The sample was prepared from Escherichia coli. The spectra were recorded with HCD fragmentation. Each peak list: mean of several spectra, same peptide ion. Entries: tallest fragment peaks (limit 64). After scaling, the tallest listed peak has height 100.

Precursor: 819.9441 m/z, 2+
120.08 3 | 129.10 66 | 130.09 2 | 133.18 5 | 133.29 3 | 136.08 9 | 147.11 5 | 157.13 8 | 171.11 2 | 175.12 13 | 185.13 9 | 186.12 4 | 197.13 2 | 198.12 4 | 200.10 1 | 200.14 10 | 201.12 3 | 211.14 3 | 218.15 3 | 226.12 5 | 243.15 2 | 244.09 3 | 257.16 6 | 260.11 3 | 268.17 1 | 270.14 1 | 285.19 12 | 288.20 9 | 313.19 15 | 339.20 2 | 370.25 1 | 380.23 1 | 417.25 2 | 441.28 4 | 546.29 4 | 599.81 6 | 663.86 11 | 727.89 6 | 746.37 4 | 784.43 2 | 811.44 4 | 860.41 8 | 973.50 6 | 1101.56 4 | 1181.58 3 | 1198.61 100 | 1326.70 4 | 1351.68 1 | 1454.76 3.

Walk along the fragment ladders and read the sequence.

Since the precursor at m/z 819.9441 has charge 2+, its neutral mass is 1637.874 Da.

Series: y; read from: C-terminus; start: water plus a proton (19.018):
y1 175.12: +156.10 = R
y2 288.20: +113.08 = L/I
y3 417.25: +129.05 = E
y4 546.29: +129.04 = E
y6 746.37: +200.08 = a gap that could be A + E, or C + P
y7 860.41: +114.04 = N
y8 973.50: +113.09 = L/I
y9 1101.56: +128.06 = Q
y10 1198.61: +97.05 = P
y11 1326.70: +128.09 = K
y ion 1454.76: +128.06 = a gap that could be Q, or A + G
What remains between the final y ion and the whole peptide (MH+)? 184.12 = a gap that could be A + L/I

b series, read from the N-terminus, beginning at a proton (1.007):
b2 185.13: +184.12 = a gap that could be A + L/I
b ion 313.19: +128.06 = a gap that could be Q, or A + G
b ion 441.28: +128.09 = K
b ion 1351.68: +910.40 = an open gap
Spacing between the final b ion and MH+ minus water: 269.19 = a gap that could be L/I + R

Partial sequence: <gap 184.12><gap 128.06>KPQLN<gap 200.08>EELR. Leu and Ile weigh the same, so both are written L.

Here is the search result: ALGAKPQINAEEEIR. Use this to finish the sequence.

184.12 Da is AL, whose residues add up to 184.121.
128.06 Da is GA, whose residues add up to 128.059.
200.08 Da is AE, whose residues add up to 200.080.
Total: 1637.874 Da calculated, 1637.874 Da from the precursor.

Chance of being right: 0.99
Marked peaks: 157.13 [a2+]; 171.11 [LG internal]; 175.12 [y1+]; 185.13 [b2+]; 198.12 [PQ-CO internal]; 200.14 [AK internal]; 226.12 [PQ internal]; 257.16 [GAK internal]; 285.19 [a4+]; 288.20 [y2+]; 313.19 [b4+]; 339.20 [PQI internal]; 370.25 [LGAK internal]; 417.25 [y3+]; 441.28 [b5+]; 546.29 [y4+]; 599.81 [y10++]; 663.86 [y11++]; 727.89 [y13++]; 746.37 [y6+]; 784.43 [y14++]; 811.44 [parent-NH3++]; 860.41 [y7+]; 973.50 [y8+]; 1101.56 [y9+]; 1181.58 [y10-NH3+]; 1198.61 [y10+]; 1326.70 [y11+]; 1351.68 [b13+]; 1454.76 [y13+]